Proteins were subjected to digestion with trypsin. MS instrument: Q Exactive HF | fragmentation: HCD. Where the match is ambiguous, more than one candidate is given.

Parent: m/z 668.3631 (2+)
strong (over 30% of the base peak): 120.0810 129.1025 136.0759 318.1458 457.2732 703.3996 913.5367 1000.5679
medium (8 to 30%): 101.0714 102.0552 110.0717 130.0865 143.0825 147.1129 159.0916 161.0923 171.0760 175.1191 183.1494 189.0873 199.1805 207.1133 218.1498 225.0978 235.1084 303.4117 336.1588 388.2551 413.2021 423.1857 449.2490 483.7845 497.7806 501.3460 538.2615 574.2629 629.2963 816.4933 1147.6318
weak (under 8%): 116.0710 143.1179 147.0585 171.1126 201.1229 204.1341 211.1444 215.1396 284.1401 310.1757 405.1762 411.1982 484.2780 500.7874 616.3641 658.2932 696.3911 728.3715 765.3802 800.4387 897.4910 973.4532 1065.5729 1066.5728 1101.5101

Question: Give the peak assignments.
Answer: 147.1129 is y1 +K, 218.1498 is y2 +A, 388.2551 is y4 +GL, 501.3460 is y5 +I, 616.3641 is y6 +D, 703.3996 is y7 +S, 913.5367 is y9 +PI, 457.2732 is y9^2, 1000.5679 is y10 +S, 500.7874 is y10^2, 1147.6318 is y11 +F, 189.0873 is b2 +ST, 336.1588 is b3 +F, 423.1857 is b4 +S, 129.1025 is y1-18, 130.0865 is y1-17, 201.1229 is y2-17, 171.0760 is b2-18, 318.1458 is b3-18, 405.1762 is b4-18, 161.0923 is a2, 143.1179 is internal-IG-28, 171.1126 is internal-IG, 183.1494 is internal-PI-28, 207.1133 is internal-FS-28, 211.1444 is internal-PI, 235.1084 is internal-FS, 413.2021 is internal-PISD, 120.0810 is F immonium

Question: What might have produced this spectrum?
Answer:
1. STFSPISDIGLAK (confidence 99%)

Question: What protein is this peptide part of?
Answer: Histone-lysine N-methyltransferase, H3 lysine-79 specific (DOT1L, Q8TEK3), residues 1243 to 1255.

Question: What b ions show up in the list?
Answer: b2, b3 and b4.

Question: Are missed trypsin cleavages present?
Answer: Count: 0.

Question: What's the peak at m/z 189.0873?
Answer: Peak m/z 189.0873 -> b2: the first 2 residues (ST), charge 1+.